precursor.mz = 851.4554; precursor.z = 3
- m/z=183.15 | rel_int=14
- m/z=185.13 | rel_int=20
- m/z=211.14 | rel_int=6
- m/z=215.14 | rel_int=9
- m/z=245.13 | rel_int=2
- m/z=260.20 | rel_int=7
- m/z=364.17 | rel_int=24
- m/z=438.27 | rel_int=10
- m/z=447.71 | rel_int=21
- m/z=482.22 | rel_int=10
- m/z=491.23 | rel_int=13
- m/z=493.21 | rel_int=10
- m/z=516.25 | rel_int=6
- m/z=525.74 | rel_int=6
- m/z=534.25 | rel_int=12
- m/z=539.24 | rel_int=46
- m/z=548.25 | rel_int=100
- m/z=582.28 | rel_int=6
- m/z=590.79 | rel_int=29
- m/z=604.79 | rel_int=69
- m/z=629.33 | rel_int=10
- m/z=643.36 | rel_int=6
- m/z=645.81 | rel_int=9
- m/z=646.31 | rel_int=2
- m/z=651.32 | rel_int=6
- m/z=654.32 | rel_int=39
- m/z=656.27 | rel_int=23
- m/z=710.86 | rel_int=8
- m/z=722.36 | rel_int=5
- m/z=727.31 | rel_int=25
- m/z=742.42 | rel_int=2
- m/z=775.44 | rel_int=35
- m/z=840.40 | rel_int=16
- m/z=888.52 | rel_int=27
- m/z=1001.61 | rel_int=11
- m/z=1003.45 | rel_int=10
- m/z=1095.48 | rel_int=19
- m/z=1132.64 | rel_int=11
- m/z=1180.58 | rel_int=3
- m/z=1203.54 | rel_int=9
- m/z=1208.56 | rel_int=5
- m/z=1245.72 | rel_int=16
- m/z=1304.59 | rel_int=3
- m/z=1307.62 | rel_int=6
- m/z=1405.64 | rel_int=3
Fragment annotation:
| m/z | ion |
|---|---|
| 215.14 | a2 |
| 245.13 | internal IM |
| 260.20 | y2 |
| 447.71 | b7++ |
| 482.22 | b8-H2O++ |
| 491.23 | b8++ |
| 539.24 | b9-H2O++ |
| 548.25 | b9++ |
| 604.79 | b10++ |
| 645.81 | b11-NH3++ |
| 651.32 | b5 |
| 654.32 | b11++ |
| 710.86 | b12++ |
| 722.36 | b6 |
| 775.44 | y7 |
| 888.52 | y8 |
| 1001.61 | y9 |
| 1095.48 | b9 |
| 1132.64 | y10 |
| 1180.58 | a10 |
| 1208.56 | b10 |
| 1245.72 | y11 |
| 1307.62 | b11 |
Match: ELRDHAD[Carbamidomethyl]SNIVIMLIGNKTDLK
Assignment confidence: 0.85
PTMs: carbamidomethylation on D7 | Monoisotopic mass: 2551.3428 Da | Mass error: +0.6 ppm | Intensity explained: 65% | Bonds covered: 12 of 21

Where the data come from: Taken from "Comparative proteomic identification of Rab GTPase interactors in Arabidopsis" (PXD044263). The sample originates from Arabidopsis thaliana. Experimental condition: strain: Col-0; material: roots; treatment: naphthyl acetic acid; dose: 5 µM; time: 3 days after treatment (17 days growth); medium: 0.3x Murashige and Skoog, 1% sucrose, liquid; extract: anti-GFP co-immunoprecipitation of crosslinked microsomes. The digest was prepared with trypsin. The instrument used was Q Exactive.